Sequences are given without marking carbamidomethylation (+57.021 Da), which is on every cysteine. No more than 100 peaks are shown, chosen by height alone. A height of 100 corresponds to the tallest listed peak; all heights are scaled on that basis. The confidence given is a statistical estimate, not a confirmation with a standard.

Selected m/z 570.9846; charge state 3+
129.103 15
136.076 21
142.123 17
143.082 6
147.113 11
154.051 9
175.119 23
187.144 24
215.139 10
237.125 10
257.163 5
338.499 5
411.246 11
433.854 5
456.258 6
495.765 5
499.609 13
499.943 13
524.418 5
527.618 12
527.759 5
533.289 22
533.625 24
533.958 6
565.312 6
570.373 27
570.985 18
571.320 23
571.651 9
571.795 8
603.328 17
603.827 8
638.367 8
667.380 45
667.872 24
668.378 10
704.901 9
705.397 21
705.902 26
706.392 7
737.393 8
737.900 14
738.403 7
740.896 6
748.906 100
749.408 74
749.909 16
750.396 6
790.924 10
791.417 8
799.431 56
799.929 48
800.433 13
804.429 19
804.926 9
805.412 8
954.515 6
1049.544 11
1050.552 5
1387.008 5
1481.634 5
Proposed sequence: LTYKRPGQENIHVR [confident]
Molecular formula: C75H123N25O21 | Precursor mass error: -0.3 ppm | Share of listed intensity explained: 66% | Backbone bonds with an ion: 8 of 13 | From protein: Xylulose 5-phosphate/Fructose 6-phosphate phosphoketolase N-terminal domain-containing protein (ASPBRDRAFT_137379, A0A1L9U589) | Precursor neutral mass: 1709.932 Da
Identified fragments:
ion	m/z
y12 2+	748.906
y12 2+ iso1	749.408
y13 2+	799.431
y13 2+ iso1	799.929
y11 2+	667.380
y13 3+ iso1	533.625
a2	187.144
y1	175.119
p 3+ iso1	571.320
y13 3+	533.289
immonium Y	136.076
p 3+	570.985
y10 2+	603.328
y12 2+ iso2	749.909
y12 3+ iso1	499.943
y13 2+ iso2	800.433
y12 3+	499.609
y3	411.246
y9	1049.544
b2	215.139
y13-NH3 2+	790.924
p 3+ iso2	571.651
y5	638.367
y10 2+ iso1	603.827
y13 3+ iso2	533.958
p-NH3 3+	565.312
y6-NH3	750.396
y9 iso1	1050.552
y2-NH3	257.163

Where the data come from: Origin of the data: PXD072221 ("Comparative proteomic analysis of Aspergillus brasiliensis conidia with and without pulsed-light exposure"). The sample was prepared from Aspergillus brasiliensis CBS 101740. The sample: strain: CBS 101740; material: conidia; treatment: untreated control; dose: 0 J/cm2. Enzyme: trypsin. For these measurements the instrument was Q Exactive HF.